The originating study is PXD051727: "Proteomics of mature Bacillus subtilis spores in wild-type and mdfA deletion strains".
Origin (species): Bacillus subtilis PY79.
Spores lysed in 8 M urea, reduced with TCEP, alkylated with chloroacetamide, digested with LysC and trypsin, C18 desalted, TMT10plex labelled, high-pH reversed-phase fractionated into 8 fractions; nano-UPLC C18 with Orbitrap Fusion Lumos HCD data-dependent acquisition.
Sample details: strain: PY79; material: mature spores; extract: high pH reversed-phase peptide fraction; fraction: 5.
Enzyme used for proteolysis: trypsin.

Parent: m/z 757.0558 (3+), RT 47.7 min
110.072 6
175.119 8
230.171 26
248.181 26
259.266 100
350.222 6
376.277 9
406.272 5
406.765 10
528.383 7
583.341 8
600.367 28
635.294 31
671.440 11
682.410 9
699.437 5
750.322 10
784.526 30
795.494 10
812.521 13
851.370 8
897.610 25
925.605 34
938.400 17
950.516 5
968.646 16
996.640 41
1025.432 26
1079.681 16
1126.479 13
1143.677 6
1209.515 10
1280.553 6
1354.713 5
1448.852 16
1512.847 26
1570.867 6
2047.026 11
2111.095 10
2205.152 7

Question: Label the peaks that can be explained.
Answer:
y1+ +R: 175.119
y5+: 635.294
y6+ +D: 750.322
y7+ +T: 851.370
y8+ +S: 938.400
y9+ +S: 1025.432
y10+ +T: 1126.479
b3+ +[TMT6plex]-VRD: 600.367
b4+ +V: 699.437
b4++: 350.222
b5+ +I: 812.521
b5++: 406.765
b6+ +L: 925.605
b7+ +A: 996.640
b8+ +M[Oxidation]: 1143.677
y11-CH4SO+: 1209.515
y12-CH4SO+: 1280.553
b3-NH3+: 583.341
b4-NH3+: 682.410
b5-NH3+: 795.494
b8-CH4SO+: 1079.681
b13-CH4SO+: 1570.867
a4+: 671.440
a5+: 784.526
a6+: 897.610
a7+: 968.646
tag ion: 230.171

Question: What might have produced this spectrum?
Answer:
  [TMT6plex]-VRDVILAM[Oxidation]TSSTDSQMNR - very high, 99%

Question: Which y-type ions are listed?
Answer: y1, y5, y6, y7, y8, y9 and y10.